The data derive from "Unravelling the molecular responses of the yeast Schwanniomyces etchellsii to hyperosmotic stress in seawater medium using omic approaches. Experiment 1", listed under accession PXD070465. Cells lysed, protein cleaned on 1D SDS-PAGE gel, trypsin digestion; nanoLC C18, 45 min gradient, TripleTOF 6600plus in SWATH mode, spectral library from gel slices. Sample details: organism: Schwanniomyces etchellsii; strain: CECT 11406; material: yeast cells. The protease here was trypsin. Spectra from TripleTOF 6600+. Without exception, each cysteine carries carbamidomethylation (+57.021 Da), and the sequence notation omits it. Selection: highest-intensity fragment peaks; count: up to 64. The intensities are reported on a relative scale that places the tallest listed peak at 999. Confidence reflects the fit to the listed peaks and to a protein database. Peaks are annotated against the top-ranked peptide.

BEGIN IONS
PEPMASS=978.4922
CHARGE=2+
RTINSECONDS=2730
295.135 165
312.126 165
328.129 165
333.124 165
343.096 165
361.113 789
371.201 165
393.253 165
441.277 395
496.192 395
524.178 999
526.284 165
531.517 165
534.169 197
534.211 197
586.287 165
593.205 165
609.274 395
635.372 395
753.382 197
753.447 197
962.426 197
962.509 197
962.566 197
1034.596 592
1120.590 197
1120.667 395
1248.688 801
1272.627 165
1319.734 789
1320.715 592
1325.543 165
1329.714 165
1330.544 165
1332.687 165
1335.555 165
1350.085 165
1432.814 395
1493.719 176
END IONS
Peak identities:
524.178: b4
1248.688: y11
361.113: b3
1319.734: y12
496.192: a4
635.372: y5
1432.814: y13
962.566: y8
333.124: a3
393.253: y3
Call: DMNYIAQSAVEVIEFVK
Chance of being right: 90%
Monoisotopic mass: 1954.9710 Da
Error: -0.6 ppm
Bond coverage: 7 of 16